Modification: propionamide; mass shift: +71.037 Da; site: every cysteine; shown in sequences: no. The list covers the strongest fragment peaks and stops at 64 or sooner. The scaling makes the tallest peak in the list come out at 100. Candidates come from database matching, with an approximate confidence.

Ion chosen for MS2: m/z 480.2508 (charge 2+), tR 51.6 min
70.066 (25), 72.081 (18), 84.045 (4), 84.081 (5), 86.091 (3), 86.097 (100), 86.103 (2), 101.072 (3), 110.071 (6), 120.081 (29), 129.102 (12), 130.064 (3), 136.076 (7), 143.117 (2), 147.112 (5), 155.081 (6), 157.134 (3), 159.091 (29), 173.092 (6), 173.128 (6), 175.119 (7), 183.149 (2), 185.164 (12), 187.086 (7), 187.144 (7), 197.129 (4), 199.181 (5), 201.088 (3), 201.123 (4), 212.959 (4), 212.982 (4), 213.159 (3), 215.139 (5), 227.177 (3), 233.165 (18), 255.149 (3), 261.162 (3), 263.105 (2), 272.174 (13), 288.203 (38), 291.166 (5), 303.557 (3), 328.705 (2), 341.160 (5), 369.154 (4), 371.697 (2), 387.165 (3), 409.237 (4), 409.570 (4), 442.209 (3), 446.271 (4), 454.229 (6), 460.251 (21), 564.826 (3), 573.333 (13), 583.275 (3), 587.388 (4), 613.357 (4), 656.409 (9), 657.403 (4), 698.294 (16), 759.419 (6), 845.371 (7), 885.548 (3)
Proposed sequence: EAWIGDIR
Certainty: confident, 99%
Modifications: none
Theoretical neutral mass: 958.4872 Da
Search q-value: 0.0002
Protein: Coronin-7 (CORO7, Q0V8F1)
Location: 20-27
Organism: Bos taurus
Ion assignments:
* 86.097 = imm. L/I
* 288.203 = y_2
* 159.091 = imm. W
* 460.251 = y_4
* 573.333 = y_5
* 175.119 = y_1
* 173.092 = a_2
* 759.419 = y_6
* 369.154 = b_3-18
* 84.045 = imm. E-18
* 387.165 = b_3
* 201.088 = b_2
* 371.697 = y_6-17^2+

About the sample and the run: The sample under study is from Bos taurus. Proteins were subjected to digestion with trypsin. Spectra from Q Exactive HF.